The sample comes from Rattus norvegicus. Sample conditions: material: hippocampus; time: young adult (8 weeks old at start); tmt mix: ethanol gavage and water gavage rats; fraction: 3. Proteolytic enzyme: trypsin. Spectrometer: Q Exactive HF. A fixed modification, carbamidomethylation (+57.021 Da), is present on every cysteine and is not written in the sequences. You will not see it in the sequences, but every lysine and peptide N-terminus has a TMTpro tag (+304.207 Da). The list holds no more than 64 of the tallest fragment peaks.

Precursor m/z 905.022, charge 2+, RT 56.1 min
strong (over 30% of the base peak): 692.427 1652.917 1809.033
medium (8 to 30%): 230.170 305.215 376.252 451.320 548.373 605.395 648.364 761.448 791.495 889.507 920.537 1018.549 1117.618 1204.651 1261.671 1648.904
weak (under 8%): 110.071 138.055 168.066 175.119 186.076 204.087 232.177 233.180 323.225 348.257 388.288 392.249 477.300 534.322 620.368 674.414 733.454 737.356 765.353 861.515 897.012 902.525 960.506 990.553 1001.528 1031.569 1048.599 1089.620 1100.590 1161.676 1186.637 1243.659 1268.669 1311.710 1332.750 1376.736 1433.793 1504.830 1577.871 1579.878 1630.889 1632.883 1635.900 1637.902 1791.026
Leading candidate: ATGNLQEVSGPK
Probability correct: 0.99
Mods: only the fixed ones
Share of listed intensity explained: 68%
Backbone bonds with an ion: 11 of 11
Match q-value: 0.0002
Measured neutral mass: 1808.029 Da
Residues the ladder does not order: none
Ion assignments:
305.22,intact tag
348.26,a1
376.25,b1
451.32,y1
477.30,b2
534.32,b3
548.37,y2
605.40,y3
620.37,a4
648.36,b4
674.41,y4-H2O
692.43,y4
733.45,a5
761.45,b5
791.50,y5
861.52,a6
889.51,b6
902.53,y6-H2O
920.54,y6
990.55,a7
1001.53,b7-NH3
1018.55,b7
1031.57,y7-NH3
1048.60,y7
1089.62,a8
1100.59,b8-NH3
1117.62,b8
1161.68,y8
1186.64,b9-H2O
1204.65,b9
1243.66,b10-H2O
1261.67,b10
1332.75,y10
1433.79,y11
1809.03,precursor